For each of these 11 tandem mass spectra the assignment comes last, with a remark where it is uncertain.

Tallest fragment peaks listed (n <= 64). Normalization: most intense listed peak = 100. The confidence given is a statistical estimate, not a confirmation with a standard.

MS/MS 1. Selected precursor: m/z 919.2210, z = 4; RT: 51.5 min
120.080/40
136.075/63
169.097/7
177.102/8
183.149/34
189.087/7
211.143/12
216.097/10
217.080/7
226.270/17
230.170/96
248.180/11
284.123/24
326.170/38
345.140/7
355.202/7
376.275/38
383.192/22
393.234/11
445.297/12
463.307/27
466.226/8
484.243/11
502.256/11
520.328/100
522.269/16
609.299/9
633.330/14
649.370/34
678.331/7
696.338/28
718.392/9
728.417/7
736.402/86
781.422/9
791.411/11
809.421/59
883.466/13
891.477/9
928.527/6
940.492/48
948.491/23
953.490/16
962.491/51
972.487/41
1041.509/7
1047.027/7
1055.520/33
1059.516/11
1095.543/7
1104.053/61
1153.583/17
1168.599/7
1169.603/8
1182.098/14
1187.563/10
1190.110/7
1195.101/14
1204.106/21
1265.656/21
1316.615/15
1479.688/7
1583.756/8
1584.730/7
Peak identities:
376.275  y1+
463.307  y2+
520.328  y3+
649.370  y4+
736.402  y5+
883.466  y6+
940.492  y7+
1055.520  y8+
1168.599  y9+
1265.656  y10+
633.330  y10++
393.234  b1+
522.269  b2+
609.299  b3+
696.338  b4+
809.421  b5+
972.487  b6+
1059.516  b7+
1187.563  b8+
1316.615  b9+
1479.688  b10+
962.491  b12++
1104.053  b15++
1153.583  b16++
1204.106  b17++
445.297  y2-H2O+
718.392  y5-H2O+
678.331  b4-H2O+
791.411  b5-H2O+
1041.509  b7-H2O+
953.490  b12-H2O++
1095.543  b15-NH3++
1195.101  b17-H2O++
781.422  a5+
169.097  internal PA
183.149  internal PL-CO
189.087  internal ES-CO
211.143  internal PL
216.097  internal SQ
217.080  internal ES
284.123  internal PAD
326.170  internal PLN[Deamidated]
345.140  internal SQE
383.192  internal PADV
484.243  internal PADVT
120.080  imm F
136.075  imm Y
230.170  tag ion
1169.603  y9+ M+1
Proposed peptide: [TMT6plex]-YESSLYSQEYSK[TMT6plex]PADVTPLN[Deamidated]GFSEGSK[TMT6plex] selected as M+2, 0.90
PTMs: a TMT 6/10/11-plex tag on the N-terminus, a TMT 6/10/11-plex tag on K12, deamidation on N20 and a TMT 6/10/11-plex tag on K27; Backbone bonds with an ion: 23 of 26; Protein's organism: Homo sapiens; Measured neutral mass: 3672.855 Da (M+2 peak)

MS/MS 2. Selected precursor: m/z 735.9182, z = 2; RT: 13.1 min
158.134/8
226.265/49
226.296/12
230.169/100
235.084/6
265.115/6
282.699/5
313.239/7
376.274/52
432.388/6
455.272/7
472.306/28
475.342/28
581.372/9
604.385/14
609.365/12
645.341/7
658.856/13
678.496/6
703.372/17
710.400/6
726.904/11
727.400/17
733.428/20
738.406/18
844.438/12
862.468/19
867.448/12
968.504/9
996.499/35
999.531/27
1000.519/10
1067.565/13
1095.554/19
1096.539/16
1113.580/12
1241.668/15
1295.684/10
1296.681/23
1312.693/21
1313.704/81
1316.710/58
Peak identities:
376.274  y1+
475.342  y2+
604.385  y3+
733.428  y4+
862.468  y5+
999.531  y6+
472.306  b2+
609.365  b3+
738.406  b4+
867.448  b5+
996.499  b6+
1095.554  b7+
1096.539  y7-NH3+
581.372  a3+
1067.565  a7+
726.904  prec-H2O++
727.400  prec-NH3++
230.169  tag ion
Proposed peptide: [TMT6plex]-KNHEEEVK[TMT6plex], 0.75 / K[TMT6plex]NHEEEVK[TMT6plex], 0.25
Protein's organism: Homo sapiens; Measured neutral mass: 1469.822 Da

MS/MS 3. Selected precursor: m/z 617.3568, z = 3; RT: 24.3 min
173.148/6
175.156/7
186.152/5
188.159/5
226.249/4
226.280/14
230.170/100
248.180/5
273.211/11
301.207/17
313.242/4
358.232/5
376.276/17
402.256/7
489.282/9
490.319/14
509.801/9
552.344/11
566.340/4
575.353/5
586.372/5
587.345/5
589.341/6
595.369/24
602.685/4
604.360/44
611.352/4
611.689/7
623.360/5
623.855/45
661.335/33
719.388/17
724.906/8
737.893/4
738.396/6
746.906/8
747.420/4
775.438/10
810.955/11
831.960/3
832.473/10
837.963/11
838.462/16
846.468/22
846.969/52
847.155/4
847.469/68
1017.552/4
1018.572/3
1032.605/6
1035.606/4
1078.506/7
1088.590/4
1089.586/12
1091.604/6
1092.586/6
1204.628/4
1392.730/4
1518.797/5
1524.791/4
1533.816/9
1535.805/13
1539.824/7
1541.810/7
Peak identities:
376.276  y1+
490.319  y2+
604.360  y3+
719.388  y4+
832.473  y5+
595.369  y6++
724.906  y9++
775.438  y10++
301.207  b1+
402.256  b2+
489.282  b3+
661.335  b5+
509.801  b6++
566.340  b7++
623.855  b8++
737.893  b10++
273.211  a1+
611.352  prec-H2O+++
611.689  prec-NH3+++
586.372  internal DK[TMT6plex]L
230.170  tag ion
738.396  b10++ M+1
Proposed peptide: [TMT6plex]-ATSGDK[TMT6plex]LN[Deamidated]NNK[TMT6plex], 0.99
PTMs: a TMT 6/10/11-plex tag on the N-terminus, a TMT 6/10/11-plex tag on K6, deamidation on N8 and a TMT 6/10/11-plex tag on K11; Backbone bonds with an ion: 9 of 10; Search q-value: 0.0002; Protein's organism: Homo sapiens; Measured neutral mass: 1849.049 Da

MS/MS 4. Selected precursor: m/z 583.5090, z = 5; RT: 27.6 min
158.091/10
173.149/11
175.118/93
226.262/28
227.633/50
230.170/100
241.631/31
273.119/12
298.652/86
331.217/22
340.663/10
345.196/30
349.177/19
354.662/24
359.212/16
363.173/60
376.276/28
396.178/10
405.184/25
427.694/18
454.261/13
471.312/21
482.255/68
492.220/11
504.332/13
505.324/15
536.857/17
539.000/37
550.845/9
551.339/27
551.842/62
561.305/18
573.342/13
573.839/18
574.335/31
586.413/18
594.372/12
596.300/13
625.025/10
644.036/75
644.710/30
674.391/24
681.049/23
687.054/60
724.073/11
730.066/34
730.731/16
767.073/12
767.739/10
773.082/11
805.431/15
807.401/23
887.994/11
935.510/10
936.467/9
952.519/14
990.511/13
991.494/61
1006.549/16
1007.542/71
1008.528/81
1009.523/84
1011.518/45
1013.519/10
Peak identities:
376.276  y1+
586.413  y3+
536.857  y5++
594.372  y6++
505.324  y9+++
539.000  y10+++
625.025  y12+++
644.036  y13+++
687.054  y14+++
730.066  y15+++
773.082  y16+++
345.196  b1+
482.255  b2+
241.631  b2++
596.300  b3+
298.652  b3++
363.173  b4++
427.694  b5++
492.220  b6++
354.662  b4-NH3++
454.261  a2+
230.170  tag ion
Proposed peptide: [TMT6plex]-DHNEEEGEETGLRDEK[TMT6plex]PIK[TMT6plex] selected as M+1, 0.99
PTMs: a TMT 6/10/11-plex tag on the N-terminus, a TMT 6/10/11-plex tag on K16 and a TMT 6/10/11-plex tag on K19; Backbone bonds with an ion: 13 of 18; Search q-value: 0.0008; Protein's organism: Homo sapiens; Measured neutral mass: 2912.509 Da (M+1 peak)

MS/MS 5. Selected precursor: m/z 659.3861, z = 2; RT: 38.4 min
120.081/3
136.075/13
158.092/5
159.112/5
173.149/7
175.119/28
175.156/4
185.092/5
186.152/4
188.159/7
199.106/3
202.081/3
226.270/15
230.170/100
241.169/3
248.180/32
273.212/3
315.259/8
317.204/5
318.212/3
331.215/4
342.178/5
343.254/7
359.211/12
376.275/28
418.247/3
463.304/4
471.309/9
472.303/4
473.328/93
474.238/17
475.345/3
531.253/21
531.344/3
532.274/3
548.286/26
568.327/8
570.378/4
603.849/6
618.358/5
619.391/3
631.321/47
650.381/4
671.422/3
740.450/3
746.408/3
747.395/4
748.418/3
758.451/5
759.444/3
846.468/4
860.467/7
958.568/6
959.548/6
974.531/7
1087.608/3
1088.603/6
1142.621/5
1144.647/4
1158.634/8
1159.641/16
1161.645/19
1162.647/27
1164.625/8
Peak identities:
175.119  y1+
747.395  y7+
846.468  y8+
974.531  y9+
343.254  b1+
471.309  b2+
570.378  b3+
671.422  b4+
758.451  b5+
958.568  b7+
158.092  y1-NH3+
342.178  y3-NH3+
740.450  b5-H2O+
315.259  a1+
650.381  prec-NH3++
230.170  tag ion
Proposed peptide: [TMT6plex]-IQVTSLSPSR selected as M+1, 0.80
Measured neutral mass: 1316.758 Da (M+1 peak)

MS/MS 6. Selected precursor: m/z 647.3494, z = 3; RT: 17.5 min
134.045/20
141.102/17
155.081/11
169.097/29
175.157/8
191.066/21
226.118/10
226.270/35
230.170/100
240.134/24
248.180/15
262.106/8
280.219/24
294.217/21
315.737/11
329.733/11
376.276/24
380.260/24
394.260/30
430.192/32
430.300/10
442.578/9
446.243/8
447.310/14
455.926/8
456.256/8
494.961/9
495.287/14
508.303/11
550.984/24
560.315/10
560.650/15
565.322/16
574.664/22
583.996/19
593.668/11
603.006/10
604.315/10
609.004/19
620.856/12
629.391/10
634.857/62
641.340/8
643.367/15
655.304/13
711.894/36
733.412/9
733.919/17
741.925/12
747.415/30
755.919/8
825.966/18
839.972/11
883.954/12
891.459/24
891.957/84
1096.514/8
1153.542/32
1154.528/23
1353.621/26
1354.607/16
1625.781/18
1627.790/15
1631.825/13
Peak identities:
134.045  y1+
191.066  y2+
262.106  y3+
430.192  y5+
655.304  y8+
1096.514  y14+
1153.542  y15+
1353.621  y17+
294.217  b1++
329.733  b2++
394.260  b3++
508.303  b7++
565.322  b9++
643.367  b10++
755.919  b13++
839.972  b15++
634.857  b10-NH3++
711.894  b12-NH3++
747.415  b13-NH3++
641.340  prec-H2O+++
226.118  internal PGA
240.134  internal APA
230.170  tag ion
Proposed peptide: [TMT6plex]-K[TMT6plex]AEGGGGGGRPGAPAAGD, 0.99
PTMs: a TMT 6/10/11-plex tag on the N-terminus and a TMT 6/10/11-plex tag on K1; Backbone bonds with an ion: 11 of 17; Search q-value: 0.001; Protein's organism: Homo sapiens; Measured neutral mass: 1939.026 Da

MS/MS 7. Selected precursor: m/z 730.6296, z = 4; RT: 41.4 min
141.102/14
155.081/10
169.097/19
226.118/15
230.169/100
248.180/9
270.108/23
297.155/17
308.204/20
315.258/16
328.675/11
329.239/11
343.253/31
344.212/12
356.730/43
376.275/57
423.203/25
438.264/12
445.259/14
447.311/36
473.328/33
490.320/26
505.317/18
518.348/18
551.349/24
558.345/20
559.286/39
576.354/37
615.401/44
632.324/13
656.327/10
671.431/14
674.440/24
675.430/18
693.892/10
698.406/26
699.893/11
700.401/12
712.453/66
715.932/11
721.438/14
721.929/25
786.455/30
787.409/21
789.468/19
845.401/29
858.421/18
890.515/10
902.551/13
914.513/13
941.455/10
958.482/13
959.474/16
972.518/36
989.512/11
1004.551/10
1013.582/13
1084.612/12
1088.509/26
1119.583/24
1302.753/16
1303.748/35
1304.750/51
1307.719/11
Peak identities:
376.275  y1+
447.311  y2+
518.348  y3+
615.401  y4+
308.204  y4++
712.453  y5+
356.730  y5++
559.286  b3+
858.421  b6+
959.474  b7+
1088.509  b8+
941.455  b7-H2O+
226.118  internal PAG
270.108  internal PGD
297.155  internal APAG
230.169  tag ion
Proposed peptide: [TMT6plex]-AEEPMATEPAPAGAPGDLGSQPPAAK[TMT6plex] selected as M+1, 0.90
PTMs: a TMT 6/10/11-plex tag on the N-terminus and a TMT 6/10/11-plex tag on K26; Backbone bonds with an ion: 9 of 25; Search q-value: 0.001; Protein's organism: Homo sapiens; Measured neutral mass: 2918.489 Da (M+1 peak)

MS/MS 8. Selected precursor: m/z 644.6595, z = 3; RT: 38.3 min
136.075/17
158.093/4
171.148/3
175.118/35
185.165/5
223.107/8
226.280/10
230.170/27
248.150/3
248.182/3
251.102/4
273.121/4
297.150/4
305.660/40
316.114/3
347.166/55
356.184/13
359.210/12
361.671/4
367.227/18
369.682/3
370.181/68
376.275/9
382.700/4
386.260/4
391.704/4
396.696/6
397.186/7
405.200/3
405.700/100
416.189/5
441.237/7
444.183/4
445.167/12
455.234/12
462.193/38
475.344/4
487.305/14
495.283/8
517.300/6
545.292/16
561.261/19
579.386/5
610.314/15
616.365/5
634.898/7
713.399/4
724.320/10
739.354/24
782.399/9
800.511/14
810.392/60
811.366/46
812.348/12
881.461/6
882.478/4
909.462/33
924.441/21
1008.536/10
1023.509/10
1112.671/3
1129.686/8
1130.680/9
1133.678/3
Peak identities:
175.118  y1+
347.166  y3+
462.193  y4+
561.261  y5+
724.320  y6+
924.441  y8+
1023.509  y9+
367.227  b1+
495.283  b2+
248.150  b2++
610.314  b3+
305.660  b3++
739.354  b4+
370.181  b4++
810.392  b5+
405.700  b5++
909.462  b6+
455.234  b6++
1008.536  b7+
158.093  y1-NH3+
273.121  y2-NH3+
444.183  y4-H2O+
445.167  y4-NH3+
297.150  b3-NH3++
361.671  b4-NH3++
396.696  b5-H2O++
397.186  b5-NH3++
782.399  a5+
881.461  a6+
223.107  internal SY-CO
251.102  internal SY
316.114  internal DEA
136.075  imm Y
230.170  tag ion
Proposed peptide: [TMT6plex]-HQDEAVVLSYVN[Deamidated]GDR, 0.99
PTMs: a TMT 6/10/11-plex tag on the N-terminus and deamidation on N12; Backbone bonds with an ion: 12 of 14; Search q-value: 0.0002; Protein's organism: Homo sapiens; Measured neutral mass: 1930.957 Da

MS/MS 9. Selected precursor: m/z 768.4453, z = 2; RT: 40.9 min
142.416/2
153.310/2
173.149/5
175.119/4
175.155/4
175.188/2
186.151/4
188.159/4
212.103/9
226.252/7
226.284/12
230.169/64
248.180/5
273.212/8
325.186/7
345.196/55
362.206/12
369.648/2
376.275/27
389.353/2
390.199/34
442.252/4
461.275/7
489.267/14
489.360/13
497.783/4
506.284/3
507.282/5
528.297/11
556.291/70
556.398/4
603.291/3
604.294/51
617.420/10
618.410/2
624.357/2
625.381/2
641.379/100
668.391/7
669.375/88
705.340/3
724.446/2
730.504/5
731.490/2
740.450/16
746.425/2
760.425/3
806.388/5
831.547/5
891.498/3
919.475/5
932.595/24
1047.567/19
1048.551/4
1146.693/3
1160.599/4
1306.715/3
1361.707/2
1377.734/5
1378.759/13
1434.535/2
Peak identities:
376.275  y1+
489.360  y2+
617.420  y3+
730.504  y4+
831.547  y5+
932.595  y6+
1146.693  y8+
390.199  b1+
489.267  b2+
604.294  b3+
705.340  b4+
806.388  b5+
919.475  b6+
362.206  a1+
461.275  a2+
230.169  tag ion
Proposed peptide: [TMT6plex]-C[Carbamidomethyl]VN[Deamidated]TTLQIK[TMT6plex], 0.99
PTMs: a TMT 6/10/11-plex tag on the N-terminus, carbamidomethylation on C1, deamidation on N3 and a TMT 6/10/11-plex tag on K9; Backbone bonds with an ion: 8 of 8; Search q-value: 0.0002; Protein's organism: Homo sapiens; Measured neutral mass: 1534.876 Da

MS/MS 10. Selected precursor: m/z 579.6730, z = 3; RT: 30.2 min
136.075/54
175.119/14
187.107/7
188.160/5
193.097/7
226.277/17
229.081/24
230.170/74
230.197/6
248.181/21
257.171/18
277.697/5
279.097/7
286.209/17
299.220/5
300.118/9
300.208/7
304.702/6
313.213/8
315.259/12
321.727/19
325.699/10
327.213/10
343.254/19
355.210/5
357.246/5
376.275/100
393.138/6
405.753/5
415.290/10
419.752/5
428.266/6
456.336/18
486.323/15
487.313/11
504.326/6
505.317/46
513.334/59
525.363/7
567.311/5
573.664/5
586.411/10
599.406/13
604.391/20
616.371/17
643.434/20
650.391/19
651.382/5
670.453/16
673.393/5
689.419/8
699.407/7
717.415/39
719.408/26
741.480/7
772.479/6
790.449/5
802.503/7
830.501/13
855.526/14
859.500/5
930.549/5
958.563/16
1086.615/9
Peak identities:
376.275  y1+
513.334  y2+
257.171  y2++
650.391  y3+
325.699  y3++
343.254  b1+
456.336  b2+
616.371  b3+
717.415  b4+
830.501  b5+
958.563  b6+
1086.615  b7+
699.407  b4-H2O+
315.259  a1+
689.419  a4+
802.503  a5+
573.664  prec-NH3+++
230.170  tag ion
Proposed peptide: [TMT6plex]-LIC[Carbamidomethyl]TIQQHHK[TMT6plex] selected as M+1, 0.99
PTMs: a TMT 6/10/11-plex tag on the N-terminus, carbamidomethylation on C3 and a TMT 6/10/11-plex tag on K10; Backbone bonds with an ion: 9 of 9; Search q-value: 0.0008; Protein's organism: Homo sapiens; Measured neutral mass: 1735.997 Da (M+1 peak)

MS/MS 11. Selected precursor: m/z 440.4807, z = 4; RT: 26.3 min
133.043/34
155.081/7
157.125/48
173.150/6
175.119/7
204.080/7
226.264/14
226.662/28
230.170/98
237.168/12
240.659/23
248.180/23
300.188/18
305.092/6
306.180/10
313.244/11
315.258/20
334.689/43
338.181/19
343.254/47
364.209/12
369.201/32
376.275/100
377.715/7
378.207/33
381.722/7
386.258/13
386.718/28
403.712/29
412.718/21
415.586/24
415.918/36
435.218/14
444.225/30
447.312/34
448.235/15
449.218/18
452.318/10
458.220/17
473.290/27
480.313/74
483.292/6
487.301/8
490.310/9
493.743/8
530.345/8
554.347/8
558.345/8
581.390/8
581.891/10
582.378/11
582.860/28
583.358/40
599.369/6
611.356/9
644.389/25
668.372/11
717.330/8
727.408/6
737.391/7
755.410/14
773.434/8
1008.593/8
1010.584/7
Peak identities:
376.275  y1+
447.312  y2+
530.345  y3+
644.389  y4+
773.434  y5+
343.254  b1+
480.313  b2+
240.659  b2++
611.356  b3+
306.180  b3++
668.372  b4+
334.689  b4++
755.410  b5+
378.207  b5++
458.220  b6++
493.743  b7++
737.391  b5-H2O+
369.201  b5-H2O++
449.218  b6-H2O++
315.258  a1+
452.318  a2+
583.358  a3+
727.408  a5+
155.081  internal T[Dehydrated]A
305.092  internal GSC[Carbamidomethyl]
133.043  imm C(cam)
230.170  tag ion
Proposed peptide: [TMT6plex]-IHMGSC[Carbamidomethyl]AENT[Dehydrated]AK[TMT6plex], 0.90
PTMs: a TMT 6/10/11-plex tag on the N-terminus, carbamidomethylation on C6, dehydration on T10 and a TMT 6/10/11-plex tag on K12; Backbone bonds with an ion: 11 of 11; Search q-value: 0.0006; Protein's organism: Homo sapiens; Measured neutral mass: 1757.894 Da

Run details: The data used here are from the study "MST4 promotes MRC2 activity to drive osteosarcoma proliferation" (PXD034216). organism=Homo sapiens. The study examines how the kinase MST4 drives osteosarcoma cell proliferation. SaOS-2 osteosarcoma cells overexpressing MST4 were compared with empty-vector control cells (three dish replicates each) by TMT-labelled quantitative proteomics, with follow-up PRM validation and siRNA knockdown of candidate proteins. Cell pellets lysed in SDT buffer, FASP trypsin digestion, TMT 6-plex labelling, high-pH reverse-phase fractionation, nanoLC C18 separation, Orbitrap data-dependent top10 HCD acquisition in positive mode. The sample: strain: SaOS-2; material: osteosarcoma cells; tmt mix: MST4 overexpression and empty vector control, three replicates each. The protease here was trypsin. The peptide ions were fragmented by HCD; the mass spectrometer was Orbitrap Fusion.